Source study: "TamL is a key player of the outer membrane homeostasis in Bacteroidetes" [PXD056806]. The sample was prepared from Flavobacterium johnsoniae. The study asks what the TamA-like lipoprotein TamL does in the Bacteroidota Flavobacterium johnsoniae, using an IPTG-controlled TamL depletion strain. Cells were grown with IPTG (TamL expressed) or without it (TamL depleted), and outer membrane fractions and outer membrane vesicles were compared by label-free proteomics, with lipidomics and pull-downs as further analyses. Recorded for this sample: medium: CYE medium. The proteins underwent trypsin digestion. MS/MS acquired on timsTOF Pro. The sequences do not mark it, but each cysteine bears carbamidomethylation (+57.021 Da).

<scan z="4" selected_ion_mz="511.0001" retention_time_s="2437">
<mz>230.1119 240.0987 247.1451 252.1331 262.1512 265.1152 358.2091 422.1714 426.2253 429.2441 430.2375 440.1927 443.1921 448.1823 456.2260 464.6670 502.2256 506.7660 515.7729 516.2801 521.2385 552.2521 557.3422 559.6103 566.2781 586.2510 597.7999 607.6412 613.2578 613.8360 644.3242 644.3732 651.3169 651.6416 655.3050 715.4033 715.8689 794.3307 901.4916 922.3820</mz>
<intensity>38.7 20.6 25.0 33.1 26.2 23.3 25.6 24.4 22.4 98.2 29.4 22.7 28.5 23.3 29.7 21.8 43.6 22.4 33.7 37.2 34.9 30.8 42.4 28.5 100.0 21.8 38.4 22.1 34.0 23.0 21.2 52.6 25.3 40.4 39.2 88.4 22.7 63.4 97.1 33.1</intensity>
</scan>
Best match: AEQEDKFYEWASKPANK (0.90)
Mods: none | Monoisotopic mass: 2039.9589 Da | Precursor error: +6.1 ppm | Matched intensity: 25% | Bond coverage: 6 of 16 | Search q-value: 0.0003 | Precursor neutral mass: 2039.971 Da | Order taken from the database: A1-Y8, P14-K17
Labelled peaks:
y7^2: 358.21
y4: 429.24
y9-18^2: 506.77
y9^2: 515.77
y5: 557.34
y6: 644.37
y8: 901.49